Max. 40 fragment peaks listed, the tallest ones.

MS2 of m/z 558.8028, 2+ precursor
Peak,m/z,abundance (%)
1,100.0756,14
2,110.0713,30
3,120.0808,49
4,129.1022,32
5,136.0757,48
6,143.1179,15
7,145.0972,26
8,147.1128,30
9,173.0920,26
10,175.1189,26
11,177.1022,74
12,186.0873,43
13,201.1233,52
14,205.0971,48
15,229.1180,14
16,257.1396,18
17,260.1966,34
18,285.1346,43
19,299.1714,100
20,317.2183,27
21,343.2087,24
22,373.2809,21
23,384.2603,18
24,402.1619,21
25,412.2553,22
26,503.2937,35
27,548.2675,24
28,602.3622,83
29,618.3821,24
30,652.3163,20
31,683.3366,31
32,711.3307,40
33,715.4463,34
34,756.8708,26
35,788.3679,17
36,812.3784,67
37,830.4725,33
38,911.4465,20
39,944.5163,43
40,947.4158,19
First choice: ATNDIVQTVR
Reliability: confident
Close rivals: none close
Explained intensity: 24%
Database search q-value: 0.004
From protein: 4-hydroxyphenylpyruvate dioxygenase (hppD, A0ABY3H4I8)
Location: 280-289
Species: Streptomyces albidoflavus
Precursor neutral mass: 1115.591 Da
Termini: one end was not made by the enzyme
Stretches of unproven order: A1-T2, Q7-V9
Fragment ions:
* 602.3622 = y5
* 944.5163 = y8
* 503.2937 = y4
* 715.4463 = y6
* 830.4725 = y7
* 175.1189 = y1
* 145.0972 = a2
* 173.0920 = b2
* 402.1619 = b4

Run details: The enzyme used for digestion was trypsin. Setup: Orbitrap Exploris 480, HCD.